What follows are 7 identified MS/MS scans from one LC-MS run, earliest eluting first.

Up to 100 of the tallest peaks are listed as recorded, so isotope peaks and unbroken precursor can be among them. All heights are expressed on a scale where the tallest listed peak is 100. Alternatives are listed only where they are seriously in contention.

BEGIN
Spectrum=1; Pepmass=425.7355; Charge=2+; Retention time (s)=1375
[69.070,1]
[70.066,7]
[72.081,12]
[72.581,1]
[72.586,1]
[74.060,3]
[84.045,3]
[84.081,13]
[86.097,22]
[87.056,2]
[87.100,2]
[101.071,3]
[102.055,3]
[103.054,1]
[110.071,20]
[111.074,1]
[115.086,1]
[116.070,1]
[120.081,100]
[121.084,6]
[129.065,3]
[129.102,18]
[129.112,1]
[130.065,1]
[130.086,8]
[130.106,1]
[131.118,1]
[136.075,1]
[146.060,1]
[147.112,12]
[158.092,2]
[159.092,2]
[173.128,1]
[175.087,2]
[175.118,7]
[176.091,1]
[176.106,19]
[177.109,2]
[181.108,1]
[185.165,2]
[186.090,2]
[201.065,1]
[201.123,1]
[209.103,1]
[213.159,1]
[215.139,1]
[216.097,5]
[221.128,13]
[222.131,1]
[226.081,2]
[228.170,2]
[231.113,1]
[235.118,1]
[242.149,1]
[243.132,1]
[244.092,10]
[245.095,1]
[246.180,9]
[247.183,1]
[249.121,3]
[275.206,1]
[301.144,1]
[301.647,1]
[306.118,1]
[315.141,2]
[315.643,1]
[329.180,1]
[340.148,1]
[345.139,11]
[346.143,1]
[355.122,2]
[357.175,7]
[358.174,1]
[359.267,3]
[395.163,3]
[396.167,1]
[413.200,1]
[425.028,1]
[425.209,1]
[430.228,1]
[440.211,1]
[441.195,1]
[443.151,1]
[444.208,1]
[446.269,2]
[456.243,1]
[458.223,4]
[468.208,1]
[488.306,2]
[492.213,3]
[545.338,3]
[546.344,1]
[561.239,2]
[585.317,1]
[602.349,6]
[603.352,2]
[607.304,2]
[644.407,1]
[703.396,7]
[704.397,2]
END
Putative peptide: FTNEIVK
Confidence: 0.99
Close rivals: none
Molecular formula: C39H63N9O12 | Error: -3.7 ppm | Share of listed intensity explained: 70% | Organism: Nitrospira moscoviensis
Interpreted peaks: 72.081 is immonium V, 74.060 is immonium T, 84.045 is immonium E-H2O, 84.081 is immonium K-NH3, 86.097 is immonium L/I, 87.056 is immonium N, 87.100 is immonium L/I iso1, 102.055 is immonium E, 120.081 is immonium F, 121.084 is immonium F iso1, 129.102 is y1-H2O, 130.086 is y1-NH3, 147.112 is y1, 185.165 is int(IV-CO), 213.159 is int(IV), 215.139 is int(EI-CO), 216.097 is int(TN), 221.128 is a2, 222.131 is a2 iso1, 226.081 is int(NE-H2O), 228.170 is y2-H2O, 231.113 is b2-H2O, 243.132 is int(EI), 244.092 is int(NE), 245.095 is int(NE) iso1, 246.180 is y2, 247.183 is y2 iso1, 249.121 is b2, 345.139 is int(TNE), 346.143 is int(TNE) iso1, 357.175 is int(NEI), 359.267 is y3, 456.243 is int(NEIV), 458.223 is int(TNEI), 488.306 is y4, 585.317 is y5-NH3, 602.349 is y5, 603.352 is y5 iso1, 703.396 is y6, 704.397 is y6 iso1
Likely interfering peptide: HADAPHVVASLR (3+, m/z 424.90): 175.118 is y1, 209.103 is b2, 395.163 is b4, 446.269 is y4, 545.338 is y5, 644.407 is y6

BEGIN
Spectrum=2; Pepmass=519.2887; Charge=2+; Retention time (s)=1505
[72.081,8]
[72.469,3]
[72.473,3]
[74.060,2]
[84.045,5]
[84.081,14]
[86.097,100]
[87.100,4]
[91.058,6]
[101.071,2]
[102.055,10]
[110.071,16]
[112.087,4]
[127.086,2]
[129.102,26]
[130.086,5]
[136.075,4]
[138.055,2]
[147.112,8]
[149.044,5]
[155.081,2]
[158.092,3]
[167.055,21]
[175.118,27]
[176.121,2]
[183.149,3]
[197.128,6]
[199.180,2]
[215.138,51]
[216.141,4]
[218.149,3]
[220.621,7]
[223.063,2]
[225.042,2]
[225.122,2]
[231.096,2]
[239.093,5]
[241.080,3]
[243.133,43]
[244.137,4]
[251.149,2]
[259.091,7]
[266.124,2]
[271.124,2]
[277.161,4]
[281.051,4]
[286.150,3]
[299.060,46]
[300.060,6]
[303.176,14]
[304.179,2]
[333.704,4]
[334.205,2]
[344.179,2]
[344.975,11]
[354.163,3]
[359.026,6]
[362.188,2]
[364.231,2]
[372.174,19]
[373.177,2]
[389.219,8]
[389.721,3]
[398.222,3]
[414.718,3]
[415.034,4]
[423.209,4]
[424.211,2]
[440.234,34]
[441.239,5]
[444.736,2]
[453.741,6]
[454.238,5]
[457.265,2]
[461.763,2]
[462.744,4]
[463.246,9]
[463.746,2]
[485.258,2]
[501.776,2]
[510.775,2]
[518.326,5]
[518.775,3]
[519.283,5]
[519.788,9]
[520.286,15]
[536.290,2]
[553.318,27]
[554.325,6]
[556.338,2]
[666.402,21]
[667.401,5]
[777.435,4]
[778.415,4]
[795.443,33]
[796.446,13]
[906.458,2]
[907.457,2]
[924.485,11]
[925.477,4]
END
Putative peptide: LEELLHQR
Confidence: 0.99
Close rivals: none
Molecular formula: C45H76N14O14 | Error: -3.6 ppm | Share of listed intensity explained: 66% | Organism: Nitrospira moscoviensis
Interpreted peaks: 84.045 is immonium E-H2O, 86.097 is immonium L/I, 87.100 is immonium L/I iso1, 101.071 is immonium Q, 102.055 is immonium E, 110.071 is immonium H, 112.087 is immonium R-NH3, 158.092 is y1-NH3, 175.118 is y1, 176.121 is y1 iso1, 215.138 is a2, 216.141 is a2 iso1, 225.122 is b2-H2O, 231.096 is int(EE-CO), 241.080 is int(EE-H2O), 243.133 is b2, 244.137 is b2 iso1, 251.149 is int(LH), 259.091 is int(EE), 266.124 is int(HQ), 277.161 is y4++, 286.150 is y2-NH3, 303.176 is y2, 304.179 is y2 iso1, 333.704 is y5++, 334.205 is y5++ iso1, 344.179 is a3, 354.163 is b3-H2O, 364.231 is int(LLH), 372.174 is b3, 373.177 is b3 iso1, 389.219 is y6-H2O++, 389.721 is y6-H2O++ iso1, 398.222 is y6++, 423.209 is y3-NH3, 424.211 is y3-NH3 iso1, 440.234 is y3, 441.239 is y3 iso1, 453.741 is y7-H2O++, 457.265 is a4, 462.744 is y7++, 485.258 is b4, 510.775 is prec-NH3++, 536.290 is y4-NH3, 553.318 is y4, 554.325 is y4 iso1, 666.402 is y5, 667.401 is y5 iso1, 777.435 is y6-H2O, 778.415 is y6-NH3, 795.443 is y6, 796.446 is y6 iso1, 924.485 is y7

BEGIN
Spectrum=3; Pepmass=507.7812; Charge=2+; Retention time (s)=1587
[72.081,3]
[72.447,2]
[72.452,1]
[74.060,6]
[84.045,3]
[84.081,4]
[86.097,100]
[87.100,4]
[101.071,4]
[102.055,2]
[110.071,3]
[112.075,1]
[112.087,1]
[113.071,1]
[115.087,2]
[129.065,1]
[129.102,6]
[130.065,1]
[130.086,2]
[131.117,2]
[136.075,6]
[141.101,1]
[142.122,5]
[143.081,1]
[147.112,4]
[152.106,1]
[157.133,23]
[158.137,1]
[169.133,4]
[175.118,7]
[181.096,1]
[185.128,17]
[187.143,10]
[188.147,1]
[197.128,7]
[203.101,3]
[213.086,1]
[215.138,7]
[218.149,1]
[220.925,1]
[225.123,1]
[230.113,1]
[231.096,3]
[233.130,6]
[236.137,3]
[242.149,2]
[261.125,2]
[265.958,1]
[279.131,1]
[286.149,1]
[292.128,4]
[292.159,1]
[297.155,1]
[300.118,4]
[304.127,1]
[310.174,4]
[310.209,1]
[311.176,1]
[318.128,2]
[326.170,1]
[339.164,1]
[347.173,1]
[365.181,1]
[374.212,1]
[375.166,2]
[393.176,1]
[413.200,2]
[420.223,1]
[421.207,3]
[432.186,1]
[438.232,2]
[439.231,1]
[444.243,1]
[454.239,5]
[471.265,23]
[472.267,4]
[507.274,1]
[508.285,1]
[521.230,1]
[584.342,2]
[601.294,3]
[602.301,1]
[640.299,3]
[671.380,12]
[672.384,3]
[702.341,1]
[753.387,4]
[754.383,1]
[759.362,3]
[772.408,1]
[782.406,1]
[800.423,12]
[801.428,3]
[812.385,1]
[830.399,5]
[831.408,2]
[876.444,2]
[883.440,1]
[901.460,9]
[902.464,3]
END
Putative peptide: ITESLPAQR
Confidence: 0.99
Close rivals: none
Molecular formula: C43H75N13O15 | Error: -2.7 ppm | Share of listed intensity explained: 57% | Organism: Nitrospira moscoviensis
Interpreted peaks: 74.060 is immonium T, 84.045 is immonium E-H2O, 86.097 is immonium L/I, 87.100 is immonium L/I iso1, 101.071 is immonium Q, 102.055 is immonium E, 112.087 is immonium R-NH3, 175.118 is y1, 187.143 is a2, 188.147 is a2 iso1, 197.128 is b2-H2O, 203.101 is int(TE-CO), 213.086 is int(TE-H2O), 215.138 is b2, 231.096 is int(TE), 236.137 is y4++, 286.149 is y2-NH3, 297.155 is int(PAQ), 300.118 is int(TES-H2O), 318.128 is int(TES), 326.170 is b3-H2O, 374.212 is y3, 413.200 is b4-H2O, 454.239 is y4-NH3, 471.265 is y4, 472.267 is y4 iso1, 671.380 is y6, 672.384 is y6 iso1, 782.406 is y7-H2O, 800.423 is y7, 801.428 is y7 iso1
Likely interfering peptide: LAAGTYQYK (2+, m/z 507.76): 147.112 is y1, 185.128 is b2, 310.174 is y2, 438.232 is y3, 601.294 is y4, 702.341 is y5, 759.362 is y6, 830.399 is y7

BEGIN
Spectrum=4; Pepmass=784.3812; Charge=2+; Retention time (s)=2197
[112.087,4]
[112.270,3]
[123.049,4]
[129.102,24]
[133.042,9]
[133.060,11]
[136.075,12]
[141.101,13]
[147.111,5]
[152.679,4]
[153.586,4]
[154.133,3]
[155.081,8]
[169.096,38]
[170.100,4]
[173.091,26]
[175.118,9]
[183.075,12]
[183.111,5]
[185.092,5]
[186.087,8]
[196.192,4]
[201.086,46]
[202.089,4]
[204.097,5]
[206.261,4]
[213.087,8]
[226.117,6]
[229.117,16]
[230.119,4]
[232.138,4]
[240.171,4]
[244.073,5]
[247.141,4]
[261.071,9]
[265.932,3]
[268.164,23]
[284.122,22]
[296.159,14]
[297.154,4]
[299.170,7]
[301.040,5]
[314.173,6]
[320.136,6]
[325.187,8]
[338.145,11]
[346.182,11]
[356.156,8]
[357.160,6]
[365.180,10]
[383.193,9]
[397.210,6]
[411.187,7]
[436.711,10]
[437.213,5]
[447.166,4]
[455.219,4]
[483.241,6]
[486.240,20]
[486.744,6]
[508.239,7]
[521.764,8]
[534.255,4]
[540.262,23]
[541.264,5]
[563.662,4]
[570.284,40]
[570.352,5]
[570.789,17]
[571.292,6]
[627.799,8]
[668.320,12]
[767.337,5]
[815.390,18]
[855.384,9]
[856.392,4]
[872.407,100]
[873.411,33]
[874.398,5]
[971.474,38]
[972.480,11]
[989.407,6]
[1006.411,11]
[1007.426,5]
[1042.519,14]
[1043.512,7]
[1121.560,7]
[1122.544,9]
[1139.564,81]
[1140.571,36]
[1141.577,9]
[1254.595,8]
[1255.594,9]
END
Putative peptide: EAIDPAVGFQGHNGR
Confidence: 0.99
Close rivals: none
Molecular formula: C67H102N22O22 | Error: -3.9 ppm | Share of listed intensity explained: 76% | Organism: Nitrospira moscoviensis
Interpreted peaks: 112.087 is immonium R-NH3, 141.101 is int(PA-CO), 169.096 is int(PA), 170.100 is int(PA) iso1, 173.091 is a2, 175.118 is y1, 183.075 is b2-H2O, 185.092 is int(DP-CO), 186.087 is int(QG), 201.086 is b2, 202.089 is b2 iso1, 213.087 is int(DP), 229.117 is int(ID), 230.119 is int(ID) iso1, 232.138 is y2, 268.164 is int(PAV), 284.122 is int(DPA), 296.159 is b3-H2O, 314.173 is b3, 325.187 is int(PAVG), 346.182 is y3, 383.193 is int(DPAV), 411.187 is b4-H2O, 436.711 is y8++, 437.213 is y8++ iso1, 483.241 is y4, 486.240 is y9++, 486.744 is y9++ iso1, 508.239 is b5-H2O, 521.764 is y10++, 540.262 is y5, 541.264 is y5 iso1, 570.284 is y11++, 570.789 is y11++ iso1, 571.292 is y11++ iso2, 627.799 is y12++, 668.320 is y6, 815.390 is y7, 855.384 is y8-NH3, 856.392 is y8-NH3 iso1, 872.407 is y8, 873.411 is y8 iso1, 971.474 is y9, 972.480 is y9 iso1, 1042.519 is y10, 1122.544 is y11-NH3, 1139.564 is y11, 1140.571 is y11 iso1, 1141.577 is y11 iso2, 1254.595 is y12, 1255.594 is y12 iso1

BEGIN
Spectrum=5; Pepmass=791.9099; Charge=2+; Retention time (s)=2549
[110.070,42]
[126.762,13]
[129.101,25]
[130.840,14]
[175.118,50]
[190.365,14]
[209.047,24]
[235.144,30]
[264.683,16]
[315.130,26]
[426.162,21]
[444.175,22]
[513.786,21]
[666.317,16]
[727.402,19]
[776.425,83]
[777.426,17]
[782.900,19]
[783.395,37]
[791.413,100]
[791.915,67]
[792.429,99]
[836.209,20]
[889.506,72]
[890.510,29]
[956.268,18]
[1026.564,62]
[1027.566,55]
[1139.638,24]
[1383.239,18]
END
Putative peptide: EGEQLHLTVNSVTR
Confidence: 0.90
Close rivals: none
Molecular formula: C66H111N21O24 | Error: -3.7 ppm | Share of listed intensity explained: 60% | Organism: Nitrospira moscoviensis
Interpreted peaks: 110.070 is immonium H, 175.118 is y1, 315.130 is int(GEQ), 426.162 is b4-H2O, 444.175 is b4, 513.786 is y9++, 776.425 is y7, 777.426 is y7 iso1, 782.900 is prec-H2O++, 783.395 is prec-NH3++, 791.915 is prec++, 889.506 is y8, 890.510 is y8 iso1, 1026.564 is y9, 1027.566 is y9 iso1, 1139.638 is y10

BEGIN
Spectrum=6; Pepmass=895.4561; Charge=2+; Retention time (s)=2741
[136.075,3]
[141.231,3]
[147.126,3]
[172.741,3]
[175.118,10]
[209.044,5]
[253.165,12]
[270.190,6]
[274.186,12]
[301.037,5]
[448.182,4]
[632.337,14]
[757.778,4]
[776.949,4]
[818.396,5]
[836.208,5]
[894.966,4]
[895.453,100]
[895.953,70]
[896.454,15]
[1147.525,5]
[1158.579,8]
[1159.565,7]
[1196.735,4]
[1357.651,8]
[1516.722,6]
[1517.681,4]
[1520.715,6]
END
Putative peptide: IRYPIEAEADQTEVR
Confidence: 0.99
Close rivals: none
Molecular formula: C77H124N22O27 | Error: -1.7 ppm | Share of listed intensity explained: 84% | Organism: Nitrospira moscoviensis
Interpreted peaks: 136.075 is immonium Y, 175.118 is y1, 253.165 is b2-NH3, 270.190 is b2, 274.186 is y2, 632.337 is y5, 818.396 is y7, 895.453 is prec++, 895.953 is prec++ iso1, 896.454 is prec++ iso2, 1147.525 is y10, 1158.579 is b10, 1357.651 is y12, 1516.722 is b13, 1520.715 is y13

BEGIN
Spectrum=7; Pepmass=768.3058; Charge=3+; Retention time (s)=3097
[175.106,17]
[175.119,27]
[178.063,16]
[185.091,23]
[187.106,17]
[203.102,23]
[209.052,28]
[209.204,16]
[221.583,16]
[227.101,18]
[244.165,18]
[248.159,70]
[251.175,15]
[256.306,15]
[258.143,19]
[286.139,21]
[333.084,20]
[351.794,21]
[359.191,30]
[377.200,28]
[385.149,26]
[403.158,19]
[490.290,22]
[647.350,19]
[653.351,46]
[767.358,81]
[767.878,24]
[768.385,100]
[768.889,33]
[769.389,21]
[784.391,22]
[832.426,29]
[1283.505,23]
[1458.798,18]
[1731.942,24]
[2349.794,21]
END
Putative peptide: TTTTC[+57.0215]NYC[+57.0215]GDGC[+57.0215]QMYLETK
Confidence: 0.90
Close rivals: none
Molecular formula: C92H143N25O36S4 | Error: -2.4 ppm | Share of listed intensity explained: 33% | Organism: Nitrospira moscoviensis
Interpreted peaks: 175.106 is a2, 185.091 is b2-H2O, 203.102 is b2, 248.159 is y2, 286.139 is b3-H2O, 333.084 is int(C[+57.0215]GD), 359.191 is y3-H2O, 377.200 is y3, 490.290 is y4, 653.351 is y5, 784.391 is y6

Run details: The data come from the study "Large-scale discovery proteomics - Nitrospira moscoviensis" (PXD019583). The sample analysed here came from Nitrospira moscoviensis. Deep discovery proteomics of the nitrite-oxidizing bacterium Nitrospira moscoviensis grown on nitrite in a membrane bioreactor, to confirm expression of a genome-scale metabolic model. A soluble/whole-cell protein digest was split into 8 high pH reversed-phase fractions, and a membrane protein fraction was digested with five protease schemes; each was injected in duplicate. Sample conditions: run type: fraction series; strain: M-1; genome: NZ_CP011801.1; material: cells; medium: NOB mineral salts medium with nitrite; setting: membrane bioreactor, steady state; extract: soluble protein fraction, high pH reversed-phase fractionated; fraction: high pH fraction 3. The peptides result from digestion with trypsin. The mass spectrometer was Q Exactive.